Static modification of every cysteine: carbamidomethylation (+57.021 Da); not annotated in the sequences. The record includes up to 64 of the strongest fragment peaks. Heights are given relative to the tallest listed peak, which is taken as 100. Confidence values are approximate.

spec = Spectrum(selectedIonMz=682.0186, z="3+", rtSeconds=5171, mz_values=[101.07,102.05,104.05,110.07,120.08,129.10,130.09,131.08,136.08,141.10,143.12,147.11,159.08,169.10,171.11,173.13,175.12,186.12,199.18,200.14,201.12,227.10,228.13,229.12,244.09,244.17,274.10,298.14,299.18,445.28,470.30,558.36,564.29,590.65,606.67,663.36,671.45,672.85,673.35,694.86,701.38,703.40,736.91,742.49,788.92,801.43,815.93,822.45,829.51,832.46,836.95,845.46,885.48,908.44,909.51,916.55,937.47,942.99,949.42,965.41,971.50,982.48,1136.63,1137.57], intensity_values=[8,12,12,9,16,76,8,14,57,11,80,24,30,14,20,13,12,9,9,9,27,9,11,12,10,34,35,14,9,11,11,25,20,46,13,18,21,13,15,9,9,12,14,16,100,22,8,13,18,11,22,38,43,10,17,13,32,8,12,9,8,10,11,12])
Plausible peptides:
* GINELEHDGYSSAIINAIK [99%]
Precursor error: +3.3 ppm
Share of listed intensity explained: 35%
Bond coverage: 11 of 18
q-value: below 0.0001
Taxon: Bacteroides intestinalis
Observed mass: 2043.034 Da
Stretches of unproven order: G1-I2, N3-E4, L5-E6, H7-D8, G9-Y10, N16-I18
Interpreted peaks:
| m/z | ion |
|---|---|
| 102.05 | immonium E |
| 110.07 | immonium H |
| 129.10 | y1-18 |
| 130.09 | y1-17 |
| 136.08 | immonium Y |
| 143.12 | a2 |
| 147.11 | y1 |
| 171.11 | b2 |
| 445.28 | y4 |
| 558.36 | y5 |
| 671.45 | y6 |
| 694.86 | y13(2+) |
| 742.49 | y7 |
| 815.93 | y15(2+) |
| 829.51 | y8 |
| 916.55 | y9 |
| 937.47 | y17(2+) |
| 1136.63 | y11 |

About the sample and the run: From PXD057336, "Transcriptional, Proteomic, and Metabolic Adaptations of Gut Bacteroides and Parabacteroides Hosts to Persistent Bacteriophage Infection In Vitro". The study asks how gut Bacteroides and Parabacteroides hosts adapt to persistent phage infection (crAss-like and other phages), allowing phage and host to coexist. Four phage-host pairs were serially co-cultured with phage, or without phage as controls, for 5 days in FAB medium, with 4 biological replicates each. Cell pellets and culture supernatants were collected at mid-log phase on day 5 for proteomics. Pellets and lyophilized supernatants were lysed in SDS/TEAB, reduced with DTT, alkylated with IAA and trypsin-digested on S-Trap columns. 1D nanoLC-MS/MS ran on a 75 cm C18 column with a 140 min gradient on an Orbitrap Exploris 480, top-15 DDA. Protein cleavage by trypsin. Note that the data were acquired on Orbitrap Exploris 480 with HCD fragmentation.